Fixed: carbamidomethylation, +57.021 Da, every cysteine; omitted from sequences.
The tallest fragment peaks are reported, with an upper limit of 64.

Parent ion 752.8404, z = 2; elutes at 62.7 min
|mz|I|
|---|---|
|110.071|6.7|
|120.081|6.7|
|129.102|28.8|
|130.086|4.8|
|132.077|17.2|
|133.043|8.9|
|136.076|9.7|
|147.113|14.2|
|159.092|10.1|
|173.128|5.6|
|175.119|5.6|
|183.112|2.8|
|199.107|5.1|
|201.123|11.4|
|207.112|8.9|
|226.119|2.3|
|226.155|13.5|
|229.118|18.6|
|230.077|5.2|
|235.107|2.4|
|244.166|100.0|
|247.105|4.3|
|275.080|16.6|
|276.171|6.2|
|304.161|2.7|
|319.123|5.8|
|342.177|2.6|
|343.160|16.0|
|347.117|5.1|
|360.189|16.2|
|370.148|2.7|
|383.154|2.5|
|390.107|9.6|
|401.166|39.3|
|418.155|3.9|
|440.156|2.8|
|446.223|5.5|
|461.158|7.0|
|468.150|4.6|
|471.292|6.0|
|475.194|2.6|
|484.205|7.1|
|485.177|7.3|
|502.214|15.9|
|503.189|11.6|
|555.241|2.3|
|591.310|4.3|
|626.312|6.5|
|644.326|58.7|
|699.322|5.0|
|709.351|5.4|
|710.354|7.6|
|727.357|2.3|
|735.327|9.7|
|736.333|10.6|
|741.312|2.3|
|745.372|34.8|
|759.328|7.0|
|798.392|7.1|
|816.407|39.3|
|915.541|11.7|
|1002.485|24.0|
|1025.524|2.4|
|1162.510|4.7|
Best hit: IDNCWATPTSDPK, probability 99%
Modified residues: only the fixed ones; Monoisotopic mass: 1503.6664 Da; Precursor mass error: -0.1 ppm; Backbone bonds with an ion: 9 of 12; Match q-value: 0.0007; Protein match: ZP domain-containing protein (NEMVEDRAFT_v1g204835, A7S0C8); Position in protein: 238-250; Protein's organism: Nematostella vectensis; Measured neutral mass: 1503.666 Da; Specificity: one end was not made by the enzyme
Marked peaks: 129.102 [y1-18], 130.086 [y1-17], 133.043 [C(cam) immonium], 147.113 [y1], 159.092 [W immonium], 199.107 [internal TP], 201.123 [a2], 226.155 [y2-18], 229.118 [b2], 230.077 [internal DN], 244.166 [y2], 275.080 [internal NC], 319.123 [internal CW-28], 343.160 [b3], 347.117 [internal CW], 390.107 [internal DNC], 401.166 [internal PTSD], 418.155 [internal CWA], 446.223 [y4], 461.158 [internal NCW], 475.194 [a4], 485.177 [b4-18], 503.189 [b4], 626.312 [y6-18], 644.326 [y6], 727.357 [y7-18], 745.372 [y7], 798.392 [y8-18], 816.407 [y8], 1002.485 [y9], 1162.510 [y10]

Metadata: Taxon: Nematostella vectensis. Proteins were cut into peptides with trypsin. These are HCD spectra acquired on Q Exactive.